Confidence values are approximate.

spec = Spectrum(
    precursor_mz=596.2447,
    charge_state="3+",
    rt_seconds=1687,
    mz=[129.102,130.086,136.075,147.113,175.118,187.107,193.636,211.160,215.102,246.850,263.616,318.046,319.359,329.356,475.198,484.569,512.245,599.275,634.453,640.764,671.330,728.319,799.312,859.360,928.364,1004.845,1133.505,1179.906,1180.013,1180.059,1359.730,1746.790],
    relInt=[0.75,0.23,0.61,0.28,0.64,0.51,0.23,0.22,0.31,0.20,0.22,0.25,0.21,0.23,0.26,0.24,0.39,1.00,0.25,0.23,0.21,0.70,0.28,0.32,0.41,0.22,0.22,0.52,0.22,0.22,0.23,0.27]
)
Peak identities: y1 (175.118), y4 (512.245), y5 (599.275), y6 (728.319), y7 (859.360), b2 (215.102), b5 2+ (263.616), b8 (799.312), b9 (928.364), a2 (187.107), imm. Y (136.075)
Proposed sequence: (+26)-STSSHGTDEMESSSYR, strong
Protein: PHD finger protein 6 (PHF6, Q8IWS0); Residues: 181-196; Species: Homo sapiens; Neutral mass: 1785.712 Da; Order taken from the database: S1-T2, S3-H5, G6-D8, S13-Y15

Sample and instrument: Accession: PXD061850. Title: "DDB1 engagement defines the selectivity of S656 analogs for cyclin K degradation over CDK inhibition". The sample was taken from Homo sapiens. The study characterises S656, a molecular glue degrader that drives CRL4-dependent degradation of cyclin K, found in a phenotypic screen of primary acute myeloid leukemia specimens. Whole-proteome mass spectrometry compared OCI-AML5 cells treated for 5 hours with 8 µM S656 or DMSO vehicle in biological triplicate. Conditions of this sample: strain: OCI-AML5; material: cells. Digestion of the proteins employed trypsin. Mass spectrometer: Q Exactive HF. Fragmentation method: HCD.